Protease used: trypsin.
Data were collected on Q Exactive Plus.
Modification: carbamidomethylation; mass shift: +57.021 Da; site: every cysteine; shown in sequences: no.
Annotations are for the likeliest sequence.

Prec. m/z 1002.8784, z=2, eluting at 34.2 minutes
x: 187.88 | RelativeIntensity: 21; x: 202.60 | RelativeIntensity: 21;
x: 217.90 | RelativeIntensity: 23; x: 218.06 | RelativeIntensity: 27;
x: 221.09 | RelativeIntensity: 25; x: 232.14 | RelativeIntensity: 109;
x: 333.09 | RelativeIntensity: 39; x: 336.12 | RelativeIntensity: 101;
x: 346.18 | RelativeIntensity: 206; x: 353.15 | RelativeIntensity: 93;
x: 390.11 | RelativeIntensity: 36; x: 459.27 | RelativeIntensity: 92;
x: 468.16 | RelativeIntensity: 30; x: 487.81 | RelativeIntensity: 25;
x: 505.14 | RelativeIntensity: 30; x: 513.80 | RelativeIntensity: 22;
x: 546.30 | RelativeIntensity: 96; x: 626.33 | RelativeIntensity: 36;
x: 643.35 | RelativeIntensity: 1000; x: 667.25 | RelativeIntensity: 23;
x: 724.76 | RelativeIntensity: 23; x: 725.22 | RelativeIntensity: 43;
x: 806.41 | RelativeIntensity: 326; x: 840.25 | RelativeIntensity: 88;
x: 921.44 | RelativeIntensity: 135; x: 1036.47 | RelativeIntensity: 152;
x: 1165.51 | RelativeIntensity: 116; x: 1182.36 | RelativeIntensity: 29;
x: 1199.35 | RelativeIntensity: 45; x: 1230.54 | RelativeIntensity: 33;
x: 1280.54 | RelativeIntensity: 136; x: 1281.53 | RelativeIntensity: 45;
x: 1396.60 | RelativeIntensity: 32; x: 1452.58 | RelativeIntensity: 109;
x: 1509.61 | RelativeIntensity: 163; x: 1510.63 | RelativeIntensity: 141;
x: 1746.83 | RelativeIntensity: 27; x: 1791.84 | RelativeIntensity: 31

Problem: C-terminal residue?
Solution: Arginine, symbol R.

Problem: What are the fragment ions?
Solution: y2 +GR (232.14); y3 +N (346.18); y4 +L (459.27); y5 +S (546.30); y6 +P (643.35); y7 +Y (806.41); y8 +D (921.44); y9 +D (1036.47); y10 +E (1165.51); y11 +D (1280.54); y13 +GD (1452.58); y14 +G (1509.61); b2 +YG (221.09); b3 +D (336.12); b7 (725.22); b8 +D (840.25); b11 +EDD (1199.35); y6-NH3 (626.33); int CG (218.06); int GDC (333.09); int GDCG (390.11)

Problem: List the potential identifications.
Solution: YGDCGGDDEDDYPSLNGR
ID confidence: 99%
Next best: none

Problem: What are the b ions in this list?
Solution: b2, b3, b7, b8 and b11.

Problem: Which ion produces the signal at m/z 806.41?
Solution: m/z 806.41 is labelled y7, which refers to the last 7 residues (YPSLNGR), charge 1+.

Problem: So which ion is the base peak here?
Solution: The ion observed at m/z 643.35 is y6. It represents the last 6 residues (PSLNGR), charge 1+.